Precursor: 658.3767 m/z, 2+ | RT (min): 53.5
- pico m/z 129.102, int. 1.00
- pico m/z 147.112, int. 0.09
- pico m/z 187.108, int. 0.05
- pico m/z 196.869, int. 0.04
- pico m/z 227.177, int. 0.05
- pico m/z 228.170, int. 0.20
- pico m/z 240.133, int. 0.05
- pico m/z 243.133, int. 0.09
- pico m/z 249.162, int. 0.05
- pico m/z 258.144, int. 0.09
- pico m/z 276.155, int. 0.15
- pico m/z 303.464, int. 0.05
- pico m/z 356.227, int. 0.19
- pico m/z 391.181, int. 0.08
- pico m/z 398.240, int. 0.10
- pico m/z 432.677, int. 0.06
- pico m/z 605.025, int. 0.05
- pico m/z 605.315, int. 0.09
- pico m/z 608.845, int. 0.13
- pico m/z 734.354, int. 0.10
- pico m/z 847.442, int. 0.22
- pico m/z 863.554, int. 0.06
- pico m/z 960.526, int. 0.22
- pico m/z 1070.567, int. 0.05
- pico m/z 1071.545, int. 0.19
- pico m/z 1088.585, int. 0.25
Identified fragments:
147.112,y1 +K
276.155,y2 +E
391.181,y3 +D
605.315,y5 +TI
734.354,y6 +E
847.442,y7 +L
960.526,y8 +I
1088.585,y9 +Q
608.845,y10^2 +K
228.170,b2 +VK
356.227,b3 +Q
129.102,y1-H2O
258.144,y2-H2O
1070.567,y9-H2O
1071.545,y9-NH3
398.240,b7-NH3^2
227.177,int. IL
243.133,int. LE
Putative peptide: VKQILETIDEK
Posterior probability: 99%
Elemental formula: C58H102N14O20
Share of listed intensity explained: 89%
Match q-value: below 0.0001
Protein's organism: Bacillus atrophaeus

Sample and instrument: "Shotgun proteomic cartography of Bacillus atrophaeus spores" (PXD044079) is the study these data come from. Material from Bacillus atrophaeus ATCC 9372 was analysed. The enzyme used for digestion was trypsin. MS/MS acquired on Q Exactive HF.